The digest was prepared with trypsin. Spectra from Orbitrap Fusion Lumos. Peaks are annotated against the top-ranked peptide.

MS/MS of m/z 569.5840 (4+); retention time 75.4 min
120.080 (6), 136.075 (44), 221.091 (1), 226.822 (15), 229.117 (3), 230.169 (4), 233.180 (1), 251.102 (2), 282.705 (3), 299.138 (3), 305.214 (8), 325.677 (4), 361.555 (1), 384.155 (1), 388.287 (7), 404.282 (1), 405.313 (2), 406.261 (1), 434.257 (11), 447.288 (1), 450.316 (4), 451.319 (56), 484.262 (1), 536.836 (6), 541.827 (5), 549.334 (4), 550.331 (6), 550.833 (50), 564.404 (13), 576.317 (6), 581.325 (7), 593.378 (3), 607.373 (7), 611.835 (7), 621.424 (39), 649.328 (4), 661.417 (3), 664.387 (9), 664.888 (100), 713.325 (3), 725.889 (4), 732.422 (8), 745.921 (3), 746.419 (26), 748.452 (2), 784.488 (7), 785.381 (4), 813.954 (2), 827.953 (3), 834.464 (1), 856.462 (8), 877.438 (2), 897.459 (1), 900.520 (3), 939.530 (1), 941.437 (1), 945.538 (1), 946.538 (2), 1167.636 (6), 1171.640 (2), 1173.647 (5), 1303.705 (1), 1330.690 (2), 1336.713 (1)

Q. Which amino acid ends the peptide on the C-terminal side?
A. It is lysine (K).

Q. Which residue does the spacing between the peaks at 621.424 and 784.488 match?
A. It works out to 163.064, which fits tyrosine (Y) (residue mass 163.063).

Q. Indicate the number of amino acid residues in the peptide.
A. Number of residues: 11.

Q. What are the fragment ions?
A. 451.32 [y1] | 564.40 [y2] | 282.71 [y2++] | 621.42 [y3] | 784.49 [y4] | 434.26 [b1] | 581.33 [b2] | 550.83 [b4++] | 607.37 [b5++] | 664.89 [b6++] | 746.42 [b7++] | 827.95 [b8++] | 856.46 [b9++] | 541.83 [b4-H2O++] | 406.26 [a1] | 221.09 [int(YG)] | 229.12 [int(LD)] | 384.16 [int(YYG)] | 661.42 [int(K(tmtpro)LD)] | 748.45 [int(SK(tmtpro)LD)] | 120.08 [imm. F] | 136.08 [imm. Y] | 305.21 [cleaved tag]

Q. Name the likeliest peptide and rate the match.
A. (tmtpro)-EFSK(tmtpro)LDYYGLK(tmtpro) 99%

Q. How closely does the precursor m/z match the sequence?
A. Using the theoretical m/z of 569.5843, one obtains an error of -0.6 ppm.